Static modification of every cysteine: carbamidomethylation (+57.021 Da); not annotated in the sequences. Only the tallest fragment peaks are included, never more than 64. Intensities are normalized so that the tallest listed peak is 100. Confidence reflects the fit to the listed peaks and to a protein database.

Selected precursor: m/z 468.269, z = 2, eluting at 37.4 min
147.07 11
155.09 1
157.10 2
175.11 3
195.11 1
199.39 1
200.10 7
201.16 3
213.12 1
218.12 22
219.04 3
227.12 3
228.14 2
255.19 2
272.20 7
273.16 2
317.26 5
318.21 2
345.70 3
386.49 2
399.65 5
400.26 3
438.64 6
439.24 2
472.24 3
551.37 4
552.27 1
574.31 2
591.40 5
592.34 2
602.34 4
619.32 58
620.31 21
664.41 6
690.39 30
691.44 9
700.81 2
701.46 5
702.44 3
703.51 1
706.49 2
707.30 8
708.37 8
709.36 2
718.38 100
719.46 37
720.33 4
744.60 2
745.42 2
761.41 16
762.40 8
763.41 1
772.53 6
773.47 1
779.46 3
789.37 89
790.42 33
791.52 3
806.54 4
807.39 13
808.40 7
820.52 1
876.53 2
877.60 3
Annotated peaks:
147.07	y1
200.10	y2-H2O
218.12	y2
272.20	b2
317.26	y3
472.24	b4
551.37	y5
552.27	y5 isotope
602.34	b5-NH3
619.32	b5
620.31	b5 isotope
664.41	y6
690.39	a6
718.38	b6
719.46	b6 isotope
761.41	y7-H2O or a7
779.46	y7
789.37	b7
790.42	b7 isotope
Best hit: RDISFVAK
Probability: 0.99
Other contenders: none found
Mods: none; Calculated monoisotopic mass: 934.5236 Da; Bond coverage: 7 of 7; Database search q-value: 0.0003; Organism: Mesomycoplasma hyopneumoniae; Neutral mass: 934.523 Da; Order not fixed by the main ion series: none

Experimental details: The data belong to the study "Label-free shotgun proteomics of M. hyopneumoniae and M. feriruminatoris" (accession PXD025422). Species in the dataset: Mesomycoplasma hyopneumoniae 232 and Mycoplasma feriruminatoris. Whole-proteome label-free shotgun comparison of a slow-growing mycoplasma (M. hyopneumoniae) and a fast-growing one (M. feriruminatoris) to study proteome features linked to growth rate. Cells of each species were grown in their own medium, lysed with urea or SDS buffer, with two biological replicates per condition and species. The sample: strain: 232; material: cells; medium: Hayflick medium without glucose with 0.5% sodium pyruvate; time: 48 h growth. For digestion, trypsin was used. Instrument = LTQ Orbitrap Velos; fragmentation = CID. Fragment m/z values are accurate only to about 0.5.